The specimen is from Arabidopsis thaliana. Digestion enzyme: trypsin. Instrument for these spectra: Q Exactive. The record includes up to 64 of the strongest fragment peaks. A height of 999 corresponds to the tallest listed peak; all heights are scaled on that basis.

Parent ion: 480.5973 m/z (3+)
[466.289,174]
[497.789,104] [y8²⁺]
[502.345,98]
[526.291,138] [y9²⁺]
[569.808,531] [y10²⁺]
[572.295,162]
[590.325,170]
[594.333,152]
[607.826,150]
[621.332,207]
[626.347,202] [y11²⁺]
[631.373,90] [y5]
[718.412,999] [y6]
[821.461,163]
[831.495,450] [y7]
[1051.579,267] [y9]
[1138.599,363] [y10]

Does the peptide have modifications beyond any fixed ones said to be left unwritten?
Nope.

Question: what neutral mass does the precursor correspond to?
Multiplying (m/z − 1.00728) by 3 gives a neutral mass of 1438.770 Da.

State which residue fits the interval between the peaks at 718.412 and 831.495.
The residue matching the gap of 113.083 is leucine or isoleucine (L/I), residue mass 113.084.

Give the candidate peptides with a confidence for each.
STISGYISENKLK
How sure: firm, 99%
Alternatives: n/a

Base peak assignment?
The m/z 718.412 peak is y6, meaning the last 6 residues (SENKLK), charge 1+.

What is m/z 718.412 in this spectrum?
The peak at m/z 718.412 is y6: the last 6 residues (SENKLK), charge 1+.

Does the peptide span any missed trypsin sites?
1; cleavage was missed after K11.

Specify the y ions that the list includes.
y5, y6, y7, y8, y9, y10 and y11.